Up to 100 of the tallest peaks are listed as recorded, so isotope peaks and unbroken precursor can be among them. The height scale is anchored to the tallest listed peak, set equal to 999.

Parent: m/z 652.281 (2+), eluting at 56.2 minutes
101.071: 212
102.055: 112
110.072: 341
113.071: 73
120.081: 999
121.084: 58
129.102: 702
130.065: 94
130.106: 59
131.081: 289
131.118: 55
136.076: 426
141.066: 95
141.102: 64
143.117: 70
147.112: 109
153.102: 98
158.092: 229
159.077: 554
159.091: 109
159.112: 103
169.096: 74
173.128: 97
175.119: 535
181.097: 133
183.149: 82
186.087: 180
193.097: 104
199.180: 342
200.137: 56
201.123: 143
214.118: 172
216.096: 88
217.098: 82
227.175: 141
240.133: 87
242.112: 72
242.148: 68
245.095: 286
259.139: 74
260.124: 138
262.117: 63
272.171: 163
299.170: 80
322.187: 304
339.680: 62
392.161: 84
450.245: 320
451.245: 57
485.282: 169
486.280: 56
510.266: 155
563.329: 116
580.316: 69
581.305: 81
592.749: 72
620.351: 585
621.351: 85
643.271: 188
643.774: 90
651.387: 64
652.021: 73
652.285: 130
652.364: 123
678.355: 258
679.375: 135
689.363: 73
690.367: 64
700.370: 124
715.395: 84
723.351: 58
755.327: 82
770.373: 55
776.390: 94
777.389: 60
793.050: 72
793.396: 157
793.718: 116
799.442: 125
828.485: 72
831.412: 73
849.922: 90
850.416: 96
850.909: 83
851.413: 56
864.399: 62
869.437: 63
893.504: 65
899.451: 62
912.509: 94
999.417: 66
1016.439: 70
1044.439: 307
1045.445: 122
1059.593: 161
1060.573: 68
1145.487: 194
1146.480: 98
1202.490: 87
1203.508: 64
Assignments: 175.119: y1 +R; 1044.439: y9; 1145.487: y10 +T; 159.077: b2 +GT; 260.124: b3 +T; 158.092: y1-NH3; 141.066: b2-H2O; 242.112: b3-H2O; 131.081: a2; 643.271: precursor-H2O^2; 102.055: imm(E); 120.081: imm(F); 121.084: imm(F) M+1; 643.774: precursor-H2O^2 M+1; 1045.445: y9 M+1; 1146.480: y10 M+1
First choice: GTTECSGCFRSR, probability 80%
Measured neutral mass: 1302.547 Da
Probable co-eluting peptide: PM(+15.99)FIVNTNVPR, charge 2, m/z 652.34; its peaks: 245.095: b2; 272.171: y2; 485.282: y4; 700.370: y6; 799.442: y7; 1059.593: y9

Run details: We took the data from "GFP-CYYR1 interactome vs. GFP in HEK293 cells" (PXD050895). The specimen is from Homo sapiens. Sample conditions: strain: HEK293; material: cell lysate; extract: GFP-Trap affinity pull-down. For digestion, trypsin was used. Measured on Q Exactive HF-X (HCD).